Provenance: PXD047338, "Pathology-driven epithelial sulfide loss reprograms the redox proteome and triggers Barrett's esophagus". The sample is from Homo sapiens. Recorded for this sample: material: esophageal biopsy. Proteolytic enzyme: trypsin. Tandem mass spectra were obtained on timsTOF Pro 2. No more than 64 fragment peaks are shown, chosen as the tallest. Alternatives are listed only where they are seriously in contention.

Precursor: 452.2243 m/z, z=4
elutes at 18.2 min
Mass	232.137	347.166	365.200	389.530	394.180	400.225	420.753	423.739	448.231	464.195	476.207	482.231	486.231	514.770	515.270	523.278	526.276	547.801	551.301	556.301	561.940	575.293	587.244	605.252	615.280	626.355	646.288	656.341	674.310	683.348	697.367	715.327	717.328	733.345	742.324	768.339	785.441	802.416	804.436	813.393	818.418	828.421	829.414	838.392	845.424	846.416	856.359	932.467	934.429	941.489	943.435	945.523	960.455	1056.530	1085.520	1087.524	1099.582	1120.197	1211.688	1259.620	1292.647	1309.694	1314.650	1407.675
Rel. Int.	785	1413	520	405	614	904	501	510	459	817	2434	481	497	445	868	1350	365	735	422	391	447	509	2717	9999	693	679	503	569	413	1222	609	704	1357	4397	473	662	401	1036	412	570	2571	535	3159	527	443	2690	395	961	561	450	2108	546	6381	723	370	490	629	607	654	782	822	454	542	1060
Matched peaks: y2 +GR (232.137), y3 +D (347.166), y4 +E (476.207), y5 +E (605.252), y6 +K (733.345), b3 +DKR (400.225), b6 +PEG (683.348), b7 +Y (846.416), b8 +N (960.455), y5-18 (587.244), y6-18 (715.327), y7-18 (828.421), y7-17 (829.414), y11-18^2 (646.288), b8-17 (943.435), b9-17 (1056.530), a7 (818.418), internal PEGYNL (674.310)
Best hit: DKRPEGYNLKEEDGR, very strong, 99%
Mods: none
Molecular formula: C75H120N24O28
Calculated monoisotopic mass: 1804.8704 Da
Matched intensity: 61%
Bond coverage: 9 of 14
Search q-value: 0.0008
Observed mass: 1804.868 Da
Order not fixed by the main ion series: D1-R3, P4-G6, G14-R15